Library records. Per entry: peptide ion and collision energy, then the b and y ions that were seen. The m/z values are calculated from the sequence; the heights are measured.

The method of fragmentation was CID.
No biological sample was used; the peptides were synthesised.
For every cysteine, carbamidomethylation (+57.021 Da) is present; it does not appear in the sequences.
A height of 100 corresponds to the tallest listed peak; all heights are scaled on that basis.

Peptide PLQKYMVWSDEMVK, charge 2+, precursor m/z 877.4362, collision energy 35
246.181	1	y2
339.203	19	b3
377.222	6	y3
467.298	17	b4
497.239	1	y8++
506.264	17	y4
567.294	2	b9++
621.291	100	y5
624.808	3	b10++
630.361	16	b5
644.291	1	y10++
689.329	7	b11++
708.323	37	y6
708.339	37	y11++
754.849	11	b12++
761.401	25	b6
772.368	24	y12++
804.383	9	b13++
828.910	17	y13++
860.470	65	b7
894.403	59	y7
993.471	37	y8
1046.549	24	b8
1124.511	62	y9
1133.581	8	b9
1248.608	21	b10
1287.575	82	y10
1377.651	6	b11
1415.670	28	y11
1508.691	6	b12
1543.728	6	y12
1607.760	10	b13

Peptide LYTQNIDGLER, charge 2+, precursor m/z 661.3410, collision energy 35
277.155	19	b2
304.162	17	y2
378.202	13	b3
408.714	1	y7++
417.246	4	y3
472.743	3	y8++
474.267	39	y4
506.261	6	b4
523.267	85	y9++
589.294	100	y5
604.799	14	y10++
620.304	12	b5
702.378	32	y6
733.388	20	b6
816.421	64	y7
848.415	20	b7
905.436	2	b8
944.480	29	y8
1018.520	9	b9
1045.527	87	y9
1147.563	7	b10
1208.591	1	y10

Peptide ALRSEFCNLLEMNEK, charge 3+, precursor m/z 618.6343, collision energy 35
185.128	1	b2
195.603	1	y3++
261.123	1	y4++
276.155	2	y2
279.156	1	b5++
325.644	1	y5++
341.230	3	b3
352.690	1	b6++
382.186	7	y6++
390.198	11	y3
428.262	1	b4
432.705	7	b7++
438.728	3	y7++
489.727	15	b8++
495.750	3	y8++
521.239	30	y4
546.269	86	b9++
557.304	5	b5
575.765	6	y9++
602.811	42	b10++
649.299	3	y10++
650.281	85	y5
667.332	30	b11++
704.373	7	b6
713.821	1	y11++
732.852	12	b12++
757.337	1	y12++
763.365	100	y6
789.874	3	b13++
835.387	3	y13++
854.395	8	b14++
864.403	6	b7
876.450	7	y7
891.929	1	y14++
978.446	9	b8
990.492	7	y8
1091.530	8	b9
1150.523	1	y9
1204.614	1	b10
1297.592	1	y10
1333.657	1	b11
1464.697	1	b12
1513.666	1	y12
1578.740	1	b13

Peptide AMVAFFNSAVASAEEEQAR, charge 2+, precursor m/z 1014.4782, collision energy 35
302.153	2	b3
373.190	3	b4
374.215	5	y3
503.257	12	y4
520.259	5	b5
545.262	12	y10++
624.297	8	y12++
632.300	20	y5
667.327	10	b6
681.318	8	y13++
761.342	28	y6
781.370	8	b7
828.387	10	y15++
832.380	37	y7
863.905	23	y16++
868.402	20	b8
913.439	11	y17++
919.412	76	y8
939.439	75	b9
990.449	100	y9
1038.508	24	b10
1089.517	36	y10
1109.545	47	b11
1160.554	20	y11
1196.577	14	b12
1247.586	19	y12
1267.614	9	b13
1361.629	24	y13
1396.657	9	b14
1508.698	18	y14
1525.699	10	b15
1654.742	8	b16
1655.766	11	y15
1726.803	3	y16
1782.800	4	b17
1853.837	7	b18

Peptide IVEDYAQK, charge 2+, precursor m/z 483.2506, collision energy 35
147.113	1	y1
213.160	26	b2
255.140	1	y4++
275.171	1	y2
342.202	3	b3
346.208	1	y3
377.174	1	y6++
426.709	1	y7++
457.229	2	b4
509.272	2	y4
620.293	1	b5
624.299	9	y5
691.330	1	b6
753.341	100	y6
819.388	3	b7
852.410	6	y7

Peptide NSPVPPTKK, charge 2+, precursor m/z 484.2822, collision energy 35
147.113	2	y1
202.082	13	b2
237.158	1	y4++
275.208	1	y2
285.684	6	y5++
299.135	3	b3
335.218	1	y6++
376.255	1	y3
383.745	100	y7++
398.203	10	b4
411.229	2	b8++
427.261	21	y8++
473.308	4	y4
495.256	1	b5
570.361	67	y5
592.309	1	b6
669.429	5	y6
693.357	1	b7
766.482	65	y7
821.452	4	b8
853.514	2	y8

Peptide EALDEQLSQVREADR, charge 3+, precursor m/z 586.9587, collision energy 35
175.119	1	y1
181.095	1	y3++
201.087	2	b2
290.146	1	y2
314.171	2	b3
323.667	19	y5++
361.183	1	y3
373.201	23	y6++
429.198	2	b4
437.230	18	y7++
480.746	100	y8++
490.226	3	y4
537.289	39	y9++
558.241	2	b5
601.318	63	y10++
635.325	1	b11++
646.327	1	y5
665.839	46	y11++
686.299	1	b6
723.353	66	y12++
735.365	1	b13++
745.395	1	y6
779.895	19	y13++
792.879	1	b14++
799.383	1	b7
815.413	71	y14++
873.454	1	y7
886.415	7	b8
960.486	1	y8
1014.474	4	b9
1073.570	1	y9
1113.542	1	b10
1201.628	1	y10

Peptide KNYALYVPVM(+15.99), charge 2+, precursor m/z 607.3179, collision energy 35
243.145	1	b2
265.122	2	y2
362.174	84	y3
377.200	1	b6++
406.208	1	b3
461.243	38	y4
475.261	1	b8++
477.246	4	b4
590.330	22	b5
624.306	13	y5
737.390	6	y6
753.393	36	b6
808.427	2	y7
852.461	100	b7
949.514	1	b8
971.491	1	y8
1048.583	11	b9
1085.534	1	y9

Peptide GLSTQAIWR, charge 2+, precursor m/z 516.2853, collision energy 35
171.113	11	b2
175.119	11	y1
258.145	8	b3
273.163	1	y4++
337.193	4	y5++
359.193	4	b4
361.198	100	y2
387.716	4	y6++
431.233	54	y7++
474.282	40	y3
487.251	23	b5
545.319	59	y4
558.288	19	b6
671.372	60	b7
673.378	37	y5
774.426	24	y6
857.452	24	b8
861.458	64	y7